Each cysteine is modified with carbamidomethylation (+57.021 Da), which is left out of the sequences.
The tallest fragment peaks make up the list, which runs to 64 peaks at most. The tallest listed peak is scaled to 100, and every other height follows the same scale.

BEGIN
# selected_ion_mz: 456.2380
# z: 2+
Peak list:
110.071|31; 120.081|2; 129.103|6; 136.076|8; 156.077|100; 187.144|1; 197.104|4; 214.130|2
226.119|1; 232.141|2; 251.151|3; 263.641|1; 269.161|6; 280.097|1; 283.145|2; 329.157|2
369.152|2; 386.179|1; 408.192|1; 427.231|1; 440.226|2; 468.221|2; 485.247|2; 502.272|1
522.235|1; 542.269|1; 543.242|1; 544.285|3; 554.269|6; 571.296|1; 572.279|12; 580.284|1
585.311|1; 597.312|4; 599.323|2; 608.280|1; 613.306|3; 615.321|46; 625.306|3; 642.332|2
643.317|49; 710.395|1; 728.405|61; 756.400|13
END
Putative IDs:
  GRDGVSAIH (99%)
Mods: none
Molecular formula: C37H62N14O13
Monoisotopic mass: 910.4621 Da
Precursor mass error: -0.7 ppm
Explained intensity: 87%
Bonds covered: 7 of 8
Protein match: ATPase family AAA domain-containing protein 3 (atad-3, Q20748)
Protein positions: 382-390
Labelled peaks:
| m/z | ion |
|---|---|
| 110.071 | imm. H |
| 156.077 | y1 |
| 197.104 | b2-NH3 |
| 214.130 | b2 |
| 251.151 | y2-H2O |
| 269.161 | y2 |
| 329.157 | b3 |
| 369.152 | b4-NH3 |
| 386.179 | b4 |
| 427.231 | y4 |
| 468.221 | b5-NH3 |
| 485.247 | b5 |
| 544.285 | a6 |
| 554.269 | b6-H2O |
| 572.279 | b6 |
| 615.321 | a7 |
| 625.306 | b7-H2O |
| 643.317 | b7 |
| 728.405 | a8 |
| 756.400 | b8 |

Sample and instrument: Taxon: Caenorhabditis elegans. Sample details: strain: syp-4::ha(ie29); gfp::cosa-1(meIs8); genotype: HA-tagged SYP-4, GFP-tagged COSA-1; material: meiotic nuclei from germline; time: young adult (48 hours after L1); medium: peptone-enriched nematode growth medium with E. coli OP50; treatment: bait: anti-HA antibody (SYP-4::HA); extract: anti-HA immunoprecipitation, in-gel digestion. Proteolysis was carried out with chymotrypsin.